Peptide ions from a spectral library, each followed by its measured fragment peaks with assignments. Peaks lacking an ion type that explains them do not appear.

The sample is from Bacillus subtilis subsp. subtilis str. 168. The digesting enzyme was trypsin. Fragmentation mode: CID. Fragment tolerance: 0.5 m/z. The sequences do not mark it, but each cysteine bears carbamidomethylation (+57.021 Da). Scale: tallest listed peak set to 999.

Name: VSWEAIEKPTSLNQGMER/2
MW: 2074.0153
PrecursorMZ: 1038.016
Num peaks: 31
492.29 21 y4
555.41 30 b5-H2O
573.32 33 b5
668.45 38 b6-H2O
686.42 32 b6
734.39 45 y6
787.59 84 y14(2+) or a7
797.50 45 b7-H2O
815.51 43 b7
847.63 27 y7
934.53 37 y8
935.56 15 y8 M+1
945.25 65 y16(2+)
1029.09 33 p-H2O(2+)
1114.72 24 y10-H2O
1115.71 40 y10-NH3
1116.69 12 y10-NH3 M+1
1132.64 999 y10
1133.65 224 y10 M+1
1243.78 23 y11-NH3
1260.83 268 y11
1261.70 108 y11 M+1
1371.85 31 y12-H2O
1389.79 231 y12
1390.74 92 y12 M+1
1455.84 11 b13
1502.91 80 y13
1504.00 27 y13 M+1
1573.90 37 y14
1574.98 27 y14 M+1
1583.86 13 b14
Estimated confidence: 99%

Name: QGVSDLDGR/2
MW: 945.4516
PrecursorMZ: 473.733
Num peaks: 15
232.10 72 y2
268.10 37 b3-NH3
285.11 24 b3
347.20 65 y3
355.19 28 b4-NH3
460.27 87 y4
464.72 999 p-H2O(2+)
557.37 63 y5-H2O
558.41 16 y5-H2O M+1
575.30 62 y5
583.29 34 b6-NH3
662.29 107 y6
697.38 21 b7-H2O
715.37 24 b7
761.42 20 y7
Estimated confidence: 99%

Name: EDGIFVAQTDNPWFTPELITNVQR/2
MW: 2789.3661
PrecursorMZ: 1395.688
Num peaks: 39
516.25 49 y4
544.33 24 b5-H2O
617.45 100 y5
618.56 33 y5 M+1
643.44 30 b6-H2O
714.36 29 b7-H2O
730.46 72 y6
732.60 37 b7
860.59 49 b8
972.56 25 y8
1051.65 25 y9-H2O
1052.67 26 y9-NH3
1069.68 999 y9
1070.79 304 y9 M+1
1076.76 23 b10
1170.76 776 y10
1171.83 251 y10 M+1
1190.80 114 b11
1269.66 29 b12-H2O
1317.78 209 y11
1318.71 79 y11 M+1
1455.72 23 b13-H2O
1473.83 74 b13
1474.92 64 b13 M+1
1503.95 118 y12
1582.98 42 y13-H2O
1601.01 516 y13
1601.96 317 y13 M+1
1620.70 140 b14
1703.99 143 b15-H2O
1705.02 158 b15-H2O M+1
1715.13 110 y14
1716.20 129 y14 M+1
1721.91 231 b15
1722.94 52 b15 M+1
1830.03 71 y15
1831.08 35 y15 M+1
1931.00 109 y16 or b17-NH3
1948.16 43 b17
Estimated confidence: 99%

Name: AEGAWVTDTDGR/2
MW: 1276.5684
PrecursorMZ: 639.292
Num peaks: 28
201.12 49 b2
232.19 61 y2
258.12 83 b3
301.21 71 a4
329.16 106 b4
347.33 21 y3
448.29 76 y4
487.29 94 a5
497.38 61 b5-H2O
498.34 26 b5-H2O M+1
515.27 293 b5
563.28 205 y5
586.38 92 a6
596.39 75 b6-H2O
614.36 486 b6
630.23 500 p-H2O(2+)
664.34 999 y6
665.21 31 y6 M+1
697.40 50 b7-H2O
715.54 87 b7
745.47 44 y7-H2O
763.43 915 y7
812.48 40 b8-H2O
830.44 75 b8
949.52 680 y8
1020.56 40 y9
1046.53 73 b10
1077.59 194 y10
Estimated confidence: 99%

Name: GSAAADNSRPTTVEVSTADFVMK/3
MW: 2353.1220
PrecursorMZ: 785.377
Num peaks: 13
614.66 705 b13(2+)
639.41 601 y5
674.40 210 b8
679.47 869 b14(2+)
710.47 680 y6
728.78 965 b15(2+)
811.45 782 y7
830.49 511 b9
898.59 999 y8
997.60 524 y9
999.13 573 y18(2+)
1028.62 187 b11
1126.58 592 y10
Estimated confidence: 90%